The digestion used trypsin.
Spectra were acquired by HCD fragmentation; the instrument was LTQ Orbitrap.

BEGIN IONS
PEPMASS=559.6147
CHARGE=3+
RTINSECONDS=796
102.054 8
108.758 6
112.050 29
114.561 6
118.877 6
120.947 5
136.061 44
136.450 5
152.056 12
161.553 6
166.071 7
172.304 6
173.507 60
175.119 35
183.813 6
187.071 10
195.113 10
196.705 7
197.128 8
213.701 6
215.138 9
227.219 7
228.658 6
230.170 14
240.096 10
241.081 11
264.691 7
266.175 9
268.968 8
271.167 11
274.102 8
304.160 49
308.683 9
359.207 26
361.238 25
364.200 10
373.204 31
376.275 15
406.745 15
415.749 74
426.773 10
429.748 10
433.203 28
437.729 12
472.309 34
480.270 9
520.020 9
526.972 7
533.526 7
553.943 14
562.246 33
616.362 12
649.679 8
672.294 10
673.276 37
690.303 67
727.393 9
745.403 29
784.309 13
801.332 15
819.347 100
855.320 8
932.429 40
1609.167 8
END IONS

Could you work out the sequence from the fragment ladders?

The 3+ precursor at m/z 559.6147 corresponds to a neutral mass of 1675.822 Da.

With water plus a proton (19.018) as the starting point, the y ladder from the C-terminus reads:
y1 175.119: +156.101 = R
y2 304.160: +129.041 = E
y3 433.203: +129.043 = E
y4 562.246: +129.043 = E
y5 690.303: +128.057 = Q
y6 819.347: +129.044 = E
y7 932.429: +113.082 = L/I
Delta (MH+ - last y): 744.40 = an open gap

With a proton (1.007) as the starting point, the b ladder from the N-terminus reads:
b ion 472.309: +471.302 = possibly K(+229.16) + N
b ion 616.362: +144.053 = possibly G + S
b ion 745.403: +129.041 = E

Result: (471.302 Da)(144.053 Da)ELEQEEER, incomplete where a mass is shown. L is written for L/I.

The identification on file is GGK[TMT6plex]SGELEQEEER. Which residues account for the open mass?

GGK[TMT6plex] weighs 471.301, for the gap of 471.302.
SG weighs 144.053, for the gap of 144.053.
Calculated mass 1675.822 Da; observed 1675.822 Da.

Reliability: high, 99%
Labelled peaks: y1 (175.119), y2 (304.160), y3 (433.203), y4 (562.246), y5 (690.303), y6 (819.347), y7 (932.429), b3 (472.309), b5 (616.362), b5(2+) (308.683), b6 (745.403), b6(2+) (373.204), b7(2+) (429.748), y5-18 (672.294), y5-17 (673.276), y6-18 (801.332), b4-18(2+) (271.167), b6-18 (727.393), b6-18(2+) (364.200), prec-17(3+) (553.943), internal GE (187.071), internal SGE (274.102), immonium E (102.054), cleaved tag (230.170)